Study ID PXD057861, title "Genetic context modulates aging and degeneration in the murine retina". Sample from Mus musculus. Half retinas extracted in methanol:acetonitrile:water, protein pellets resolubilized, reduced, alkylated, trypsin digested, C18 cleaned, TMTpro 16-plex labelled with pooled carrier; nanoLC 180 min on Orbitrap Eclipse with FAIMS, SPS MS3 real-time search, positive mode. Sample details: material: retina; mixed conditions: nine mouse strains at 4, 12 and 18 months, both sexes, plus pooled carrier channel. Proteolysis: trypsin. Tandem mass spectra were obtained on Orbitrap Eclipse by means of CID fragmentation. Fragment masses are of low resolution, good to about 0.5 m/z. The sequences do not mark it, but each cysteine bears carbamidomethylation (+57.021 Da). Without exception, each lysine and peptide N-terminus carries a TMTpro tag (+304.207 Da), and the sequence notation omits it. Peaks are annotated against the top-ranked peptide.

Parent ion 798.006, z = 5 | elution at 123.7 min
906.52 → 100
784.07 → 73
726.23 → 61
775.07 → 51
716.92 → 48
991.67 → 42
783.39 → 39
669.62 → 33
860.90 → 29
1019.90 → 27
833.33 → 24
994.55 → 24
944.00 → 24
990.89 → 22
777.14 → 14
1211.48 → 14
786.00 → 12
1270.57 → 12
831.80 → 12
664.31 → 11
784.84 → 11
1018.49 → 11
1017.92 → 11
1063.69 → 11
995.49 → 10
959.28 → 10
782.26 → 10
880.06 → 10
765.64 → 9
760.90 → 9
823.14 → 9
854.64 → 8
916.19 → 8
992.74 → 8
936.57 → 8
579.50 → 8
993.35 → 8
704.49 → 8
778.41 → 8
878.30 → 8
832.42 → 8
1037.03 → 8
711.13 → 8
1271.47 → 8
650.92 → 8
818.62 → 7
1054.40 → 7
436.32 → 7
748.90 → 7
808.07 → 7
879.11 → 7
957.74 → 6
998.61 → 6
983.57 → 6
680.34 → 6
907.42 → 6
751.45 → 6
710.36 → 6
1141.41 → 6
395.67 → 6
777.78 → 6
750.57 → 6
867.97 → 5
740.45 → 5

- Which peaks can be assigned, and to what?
  936.57	y8+
993.35	y9+ +G
783.39	y14++
906.52	y16++ +FV
669.62	y18+++ +GH
436.32	b1+ +M
664.31	b3+ +LD
751.45	b4+ +S
1270.57	b9+
704.49	b10++ +H
760.90	b11++ +L
867.97	b13++ +DV
990.89	b15++ +MD
1019.90	b16++ +G
775.07	b18+++ +HF
1211.48	b19++ +V
994.55	b7+ or y18-H2O++
1271.47	b9+ isotope

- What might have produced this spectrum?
  MLDSGADYLHLDVMDGHFVPNITFGHPVVESLR [0.99]

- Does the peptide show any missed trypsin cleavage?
  No missed sites.

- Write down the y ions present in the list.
  y8, y9, y14, y16 and y18.

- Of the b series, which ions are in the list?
  b1, b3, b4, b9, b10, b11, b13, b15, b16, b18 and b19.